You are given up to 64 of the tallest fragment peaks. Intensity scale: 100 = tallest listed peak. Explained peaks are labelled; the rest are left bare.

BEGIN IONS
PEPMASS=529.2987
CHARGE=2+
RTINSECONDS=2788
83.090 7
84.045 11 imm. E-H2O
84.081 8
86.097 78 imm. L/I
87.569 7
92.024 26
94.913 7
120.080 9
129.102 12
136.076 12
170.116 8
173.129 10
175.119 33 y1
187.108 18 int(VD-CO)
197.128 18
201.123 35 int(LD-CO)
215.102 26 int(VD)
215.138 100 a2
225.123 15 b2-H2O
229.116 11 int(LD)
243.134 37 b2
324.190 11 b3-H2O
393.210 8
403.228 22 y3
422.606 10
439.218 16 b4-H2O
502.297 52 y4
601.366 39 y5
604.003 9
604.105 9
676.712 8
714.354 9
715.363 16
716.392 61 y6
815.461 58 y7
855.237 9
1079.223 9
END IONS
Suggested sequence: EIVDVVLDR
Confidence: very strong
Calculated monoisotopic mass: 1056.5815 Da | Matched intensity: 75% | Bond coverage: 6 of 8 | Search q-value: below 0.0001 | From protein: Tubulin alpha chain (LOC103512367, A0A3Q0J4L9) | Protein's organism: Diaphorina citri | Order taken from the database: E1-I2, L7-D8

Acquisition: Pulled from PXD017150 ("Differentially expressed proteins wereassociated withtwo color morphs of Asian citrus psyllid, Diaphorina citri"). The sample was taken from Diaphorina citri. Whole psyllids cryoground, TCA/acetone precipitation, urea/TEAB resuspension, DTT reduction, MMTS alkylation, trypsin digestion, MCX SPE cleanup; LC-MS/MS on a Q Exactive. Enzyme: trypsin. The mass spectrometer used for acquisition was Q Exactive.